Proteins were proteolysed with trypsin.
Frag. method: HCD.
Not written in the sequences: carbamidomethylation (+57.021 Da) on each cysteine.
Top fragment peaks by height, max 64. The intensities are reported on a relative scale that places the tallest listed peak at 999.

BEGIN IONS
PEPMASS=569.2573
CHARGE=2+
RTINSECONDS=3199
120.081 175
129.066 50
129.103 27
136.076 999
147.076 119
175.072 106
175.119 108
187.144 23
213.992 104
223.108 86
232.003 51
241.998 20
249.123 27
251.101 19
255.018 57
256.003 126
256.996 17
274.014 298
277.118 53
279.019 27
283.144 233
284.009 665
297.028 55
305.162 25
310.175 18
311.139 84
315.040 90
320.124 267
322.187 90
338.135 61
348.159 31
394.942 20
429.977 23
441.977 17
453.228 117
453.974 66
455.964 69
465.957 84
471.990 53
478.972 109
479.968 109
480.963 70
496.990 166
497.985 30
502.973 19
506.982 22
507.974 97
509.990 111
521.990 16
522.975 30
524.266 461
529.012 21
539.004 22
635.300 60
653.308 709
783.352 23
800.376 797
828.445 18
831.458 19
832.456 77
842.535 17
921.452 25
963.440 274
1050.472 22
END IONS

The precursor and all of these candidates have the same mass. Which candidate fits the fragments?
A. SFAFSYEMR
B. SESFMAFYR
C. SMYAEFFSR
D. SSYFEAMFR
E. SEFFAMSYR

The answer is D. Per candidate, the matched b and y ions number 2 for A, 2 for B, 2 for C, 10 for D and 2 for E.

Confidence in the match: 99%
Peak assignments:
- 136.08: imm Y
- 800.38: y6
- 653.31: y5
- 524.27: y4
- 963.44: y7
- 320.12: b3-H2O
- 283.14: int. YF-CO
- 120.08: imm F
- 147.08: a2
- 453.23: y3
- 175.12: y1
- 175.07: b2
- 322.19: y2
- 223.11: int. SY-CO
- 311.14: int. YF
- 338.14: b3
- 635.30: y5-H2O
- 277.12: int. FE
- 348.16: int. FEA
- 249.12: int. FE-CO
- 305.16: y2-NH3
- 783.35: y6-NH3
- 1050.47: y8
- 251.10: int. SY